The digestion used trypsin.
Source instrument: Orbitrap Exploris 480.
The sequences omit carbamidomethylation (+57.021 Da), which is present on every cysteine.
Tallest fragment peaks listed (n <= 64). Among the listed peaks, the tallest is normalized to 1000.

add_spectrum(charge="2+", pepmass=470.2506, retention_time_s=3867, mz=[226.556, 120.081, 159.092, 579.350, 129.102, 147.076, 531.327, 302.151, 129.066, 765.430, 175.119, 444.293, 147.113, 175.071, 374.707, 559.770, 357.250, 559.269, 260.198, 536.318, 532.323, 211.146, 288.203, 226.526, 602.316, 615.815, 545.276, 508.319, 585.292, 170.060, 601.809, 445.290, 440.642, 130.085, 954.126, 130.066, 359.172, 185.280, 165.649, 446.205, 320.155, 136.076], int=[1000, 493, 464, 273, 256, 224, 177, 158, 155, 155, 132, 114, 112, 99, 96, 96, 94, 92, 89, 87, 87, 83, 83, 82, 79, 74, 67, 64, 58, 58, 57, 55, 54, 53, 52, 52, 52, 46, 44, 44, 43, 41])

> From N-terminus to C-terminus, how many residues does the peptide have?
Its length is 8 residues.

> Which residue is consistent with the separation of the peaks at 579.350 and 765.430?
Gap of 186.080 observed, consistent with residue mass 186.079 for tryptophan (W).

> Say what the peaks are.
imm. F at 120.081 | y1-H2O at 129.102 | y1-NH3 at 130.085 | a2 at 147.076 | y1 at 147.113 | imm. W at 159.092 | b2 at 175.071 | y2 at 260.198 | internal WAT at 359.172 | y6-NH3²⁺ at 374.707 | internal SWAT at 446.205 | y5 at 579.350 | y6 at 765.430

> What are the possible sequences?
1. SSWATFLK	near certain, 99%

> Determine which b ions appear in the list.
b2.

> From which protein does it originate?
Oxysterol-binding protein (FOMPIDRAFT_1026138, S8DM82, Fomitopsis schrenkii), residues 17 to 24.